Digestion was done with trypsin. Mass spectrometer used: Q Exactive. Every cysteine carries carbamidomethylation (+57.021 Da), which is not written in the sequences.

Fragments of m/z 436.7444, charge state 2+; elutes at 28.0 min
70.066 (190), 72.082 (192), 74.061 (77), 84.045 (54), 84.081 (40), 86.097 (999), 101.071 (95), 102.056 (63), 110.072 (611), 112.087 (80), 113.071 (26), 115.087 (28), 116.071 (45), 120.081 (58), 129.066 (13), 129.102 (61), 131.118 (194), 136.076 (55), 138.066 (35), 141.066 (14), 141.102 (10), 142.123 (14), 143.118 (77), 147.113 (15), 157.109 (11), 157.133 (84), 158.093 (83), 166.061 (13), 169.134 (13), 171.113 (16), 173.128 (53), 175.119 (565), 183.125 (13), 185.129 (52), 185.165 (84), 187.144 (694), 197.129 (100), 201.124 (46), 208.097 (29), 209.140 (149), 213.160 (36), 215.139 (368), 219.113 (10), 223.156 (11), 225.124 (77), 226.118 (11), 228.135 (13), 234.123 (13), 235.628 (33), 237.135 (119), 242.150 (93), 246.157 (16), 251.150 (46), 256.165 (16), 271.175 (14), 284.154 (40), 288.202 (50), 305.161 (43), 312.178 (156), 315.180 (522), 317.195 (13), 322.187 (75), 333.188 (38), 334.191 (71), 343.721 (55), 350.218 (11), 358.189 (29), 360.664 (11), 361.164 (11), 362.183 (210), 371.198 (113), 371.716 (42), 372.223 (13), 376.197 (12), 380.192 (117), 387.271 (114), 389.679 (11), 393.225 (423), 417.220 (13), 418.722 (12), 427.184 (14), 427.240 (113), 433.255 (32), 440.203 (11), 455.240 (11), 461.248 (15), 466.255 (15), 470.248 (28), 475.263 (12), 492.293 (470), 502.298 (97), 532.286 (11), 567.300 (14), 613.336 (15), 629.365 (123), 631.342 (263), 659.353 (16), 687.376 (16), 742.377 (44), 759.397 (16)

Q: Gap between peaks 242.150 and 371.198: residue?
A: The difference is 129.048, which corresponds to glutamate (E), residue mass 129.043.

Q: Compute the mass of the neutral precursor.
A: 871.474 Da, which is the difference m/z − 1.00728 multiplied by 2.

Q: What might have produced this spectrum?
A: LQEDVLR
How sure: 95%

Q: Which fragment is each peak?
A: 72.082 imm V; 84.045 imm E-H2O; 86.097 imm L/I; 101.071 imm Q; 102.056 imm E; 112.087 imm R-NH3; 157.109 y1-H2O; 158.093 y1-NH3; 175.119 y1; 225.124 b2-NH3; 242.150 b2; 271.175 y2-NH3; 288.202 y2; 371.198 b3; 387.271 y3; 502.298 y4; 613.336 y5-H2O; 631.342 y5; 742.377 y6-NH3; 759.397 y6

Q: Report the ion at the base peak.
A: The peak at m/z 86.097 is assigned to imm L/I, which represents the immonium ion of leucine or isoleucine.

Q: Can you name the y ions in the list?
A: y1, y2, y3, y4, y5 and y6.

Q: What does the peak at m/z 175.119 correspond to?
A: m/z 175.119 is assigned as y1, that is, the last residue (R), charge 1+.

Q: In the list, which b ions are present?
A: b2 and b3.